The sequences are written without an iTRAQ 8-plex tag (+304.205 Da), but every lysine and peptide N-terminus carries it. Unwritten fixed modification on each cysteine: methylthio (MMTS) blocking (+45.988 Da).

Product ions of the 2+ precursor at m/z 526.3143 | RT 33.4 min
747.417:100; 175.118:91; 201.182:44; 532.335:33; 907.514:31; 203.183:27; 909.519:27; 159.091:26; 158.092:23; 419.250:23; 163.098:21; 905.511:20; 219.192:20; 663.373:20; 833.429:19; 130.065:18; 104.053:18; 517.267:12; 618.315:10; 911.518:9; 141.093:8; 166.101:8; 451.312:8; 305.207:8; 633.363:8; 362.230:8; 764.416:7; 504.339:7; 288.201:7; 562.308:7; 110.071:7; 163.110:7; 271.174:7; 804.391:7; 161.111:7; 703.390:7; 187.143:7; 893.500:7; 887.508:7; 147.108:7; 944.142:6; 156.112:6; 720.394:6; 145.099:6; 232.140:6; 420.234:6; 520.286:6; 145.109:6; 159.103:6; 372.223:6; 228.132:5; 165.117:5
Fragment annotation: [(104.053, "imm(M)"), (158.092, "y1-NH3"), (175.118, "y1"), (271.174, "y2-NH3"), (288.201, "y2"), (305.207, "tag ion"), (362.230, "b1"), (372.223, "y3-NH3"), (419.250, "b2"), (504.339, "a3"), (520.286, "y4"), (532.335, "b3"), (633.363, "y5"), (663.373, "b4"), (764.416, "b5")]
Peptide candidates:
* GGLMTLR (0.99)
Calculated monoisotopic mass: 1050.6163 Da
Error: -2.1 ppm
Matched intensity: 34%
Bonds covered: 6 of 6
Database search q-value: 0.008
Neutral mass: 1050.614 Da

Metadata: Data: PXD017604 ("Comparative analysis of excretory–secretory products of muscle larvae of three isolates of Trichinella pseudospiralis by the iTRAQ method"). Organism: Trichinella pseudospiralis. Conditions of this sample: material: excretory-secretory products of muscle larvae; time: muscle larva stage; isolates mixed: USA, Australia, Russia (2 channels each). The protease used was trypsin. The instrument was Q Exactive.